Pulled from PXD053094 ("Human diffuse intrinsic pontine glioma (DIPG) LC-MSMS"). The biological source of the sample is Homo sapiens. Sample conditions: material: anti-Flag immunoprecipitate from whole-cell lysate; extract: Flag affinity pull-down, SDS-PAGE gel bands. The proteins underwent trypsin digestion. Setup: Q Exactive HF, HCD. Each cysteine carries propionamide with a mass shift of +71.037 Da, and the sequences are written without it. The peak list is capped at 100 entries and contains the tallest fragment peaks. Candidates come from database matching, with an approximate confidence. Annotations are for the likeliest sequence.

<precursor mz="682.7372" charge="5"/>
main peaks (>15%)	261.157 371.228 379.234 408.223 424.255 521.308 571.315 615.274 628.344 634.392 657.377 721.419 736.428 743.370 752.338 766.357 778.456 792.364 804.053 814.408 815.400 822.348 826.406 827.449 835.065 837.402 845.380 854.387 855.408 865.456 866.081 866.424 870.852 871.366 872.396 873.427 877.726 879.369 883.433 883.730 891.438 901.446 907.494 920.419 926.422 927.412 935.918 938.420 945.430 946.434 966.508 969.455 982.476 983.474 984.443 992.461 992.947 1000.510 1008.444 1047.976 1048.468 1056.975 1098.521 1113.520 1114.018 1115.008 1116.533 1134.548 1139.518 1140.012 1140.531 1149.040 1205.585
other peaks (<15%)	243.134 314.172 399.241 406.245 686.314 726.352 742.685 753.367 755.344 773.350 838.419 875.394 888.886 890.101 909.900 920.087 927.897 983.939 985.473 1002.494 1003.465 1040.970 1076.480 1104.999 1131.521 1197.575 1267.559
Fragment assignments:
261.157 → y2
408.223 → y3
521.308 → y4
634.392 → y5
721.419 → y6
778.456 → y7
907.494 → y8
822.348 → y14(2+)
879.369 → y15(2+)
935.918 → y16(2+)
992.461 → y17(2+)
1056.975 → y18(2+)
1113.520 → y19(2+)
1149.040 → y20(2+)
1205.585 → y21(2+)
424.255 → b4
628.344 → b6
743.370 → b7
814.408 → b8
901.446 → b9
1000.510 → b10
870.852 → y15-17(2+)
927.412 → y16-17(2+)
983.939 → y17-17(2+)
1047.976 → y18-18(2+)
1048.468 → y18-17(2+)
1104.999 → y19-17(2+)
1140.531 → y20-17(2+)
406.245 → b4-18
726.352 → b7-17
883.433 → b9-18
983.474 → b10-17
243.134 → internal LE
314.172 → internal ALE
371.228 → internal ASVI
615.274 → internal PPTFGD
984.443 → y17-17(2+) M+1
1114.018 → y19(2+) M+1
Possible identities:
  KPPTFGDASVIALELLNSGYEFDEGSIIFNK + a calcium ion in place of two protons (+37.947 Da) (site open), probability 90%
Source protein: ATP synthase F(1) complex subunit gamma, mitochondrial (ATP5F1C, P36542) | Taxon: Homo sapiens